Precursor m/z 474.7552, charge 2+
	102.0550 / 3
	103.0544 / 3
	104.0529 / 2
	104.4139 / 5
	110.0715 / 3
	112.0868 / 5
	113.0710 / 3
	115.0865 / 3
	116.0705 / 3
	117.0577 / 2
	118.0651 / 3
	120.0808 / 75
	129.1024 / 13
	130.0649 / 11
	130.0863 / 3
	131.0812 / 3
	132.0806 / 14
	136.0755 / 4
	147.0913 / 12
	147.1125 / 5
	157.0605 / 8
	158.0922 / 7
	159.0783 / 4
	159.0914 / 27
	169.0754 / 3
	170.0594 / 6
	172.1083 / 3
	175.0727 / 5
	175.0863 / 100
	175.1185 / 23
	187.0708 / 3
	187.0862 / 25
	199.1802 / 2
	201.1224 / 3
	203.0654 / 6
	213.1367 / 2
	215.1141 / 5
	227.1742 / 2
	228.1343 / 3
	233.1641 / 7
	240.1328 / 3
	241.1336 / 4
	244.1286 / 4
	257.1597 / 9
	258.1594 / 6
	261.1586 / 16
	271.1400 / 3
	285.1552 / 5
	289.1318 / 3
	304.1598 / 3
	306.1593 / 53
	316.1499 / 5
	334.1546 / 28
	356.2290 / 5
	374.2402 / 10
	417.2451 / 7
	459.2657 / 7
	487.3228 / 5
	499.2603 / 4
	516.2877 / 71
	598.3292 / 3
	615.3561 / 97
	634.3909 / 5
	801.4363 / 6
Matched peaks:
- imm R-NH3, 112.0868
- imm F, 120.0808
- y1-NH3, 158.0922
- imm W, 159.0914
- y1, 175.1185
- y2-NH3, 215.1141
- internal GGL, 228.1343
- internal VGGG, 271.1400
- internal GGGL, 285.1552
- a2, 306.1593
- b2, 334.1546
- y5, 459.2657
- y6-NH3, 499.2603
- y6, 516.2877
- y7-NH3, 598.3292
- y7, 615.3561
- y8, 801.4363
Leading candidate: FWVGGGLGR (very strong)
Elemental formula: C45H65N13O10
Explained intensity: 54%
Bonds covered: 5 of 8
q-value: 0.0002
Precursor neutral mass: 947.496 Da
Order taken from the database: G5-G8

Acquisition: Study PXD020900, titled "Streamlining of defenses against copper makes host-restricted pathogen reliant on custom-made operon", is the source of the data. organism=Bordetella bronchiseptica. The sample: material: cells; medium: Stainer-Scholte medium. Proteins were cut into peptides with trypsin. MS/MS acquired on Q Exactive.